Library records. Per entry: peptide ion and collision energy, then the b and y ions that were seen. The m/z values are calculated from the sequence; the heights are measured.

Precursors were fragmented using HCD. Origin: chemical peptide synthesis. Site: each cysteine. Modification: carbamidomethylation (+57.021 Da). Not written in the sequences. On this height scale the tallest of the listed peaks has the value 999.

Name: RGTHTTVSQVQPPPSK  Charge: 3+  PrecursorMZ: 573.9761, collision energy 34
147.113 91 y1
226.622 78 b4++
234.145 63 y2
277.146 177 b5++
327.670 95 b6++
331.198 178 y3
377.204 99 b7++
420.720 87 b8++
428.250 512 y4
452.236 82 b4
484.749 205 b9++
525.303 999 y5
534.283 78 b10++
553.284 67 b5
598.313 67 b11++
654.332 74 b6
753.400 69 b7
840.432 66 b8
967.521 183 y9
968.491 143 b9
1067.559 101 b10
1167.637 57 y11

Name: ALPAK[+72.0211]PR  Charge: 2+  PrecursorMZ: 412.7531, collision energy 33
175.119 943 y1
185.128 56 b2
272.172 230 y2
282.181 33 b3
472.288 999 y3

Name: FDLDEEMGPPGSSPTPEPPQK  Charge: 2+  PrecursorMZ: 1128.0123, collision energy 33
147.113 104 y1
372.224 137 y3
469.277 999 y4
491.214 156 b4
659.836 105 y13++
695.372 314 y6
893.473 284 y8
980.505 124 y9
1221.611 400 y12
1318.664 823 y13
1375.685 452 y14
1506.726 189 y15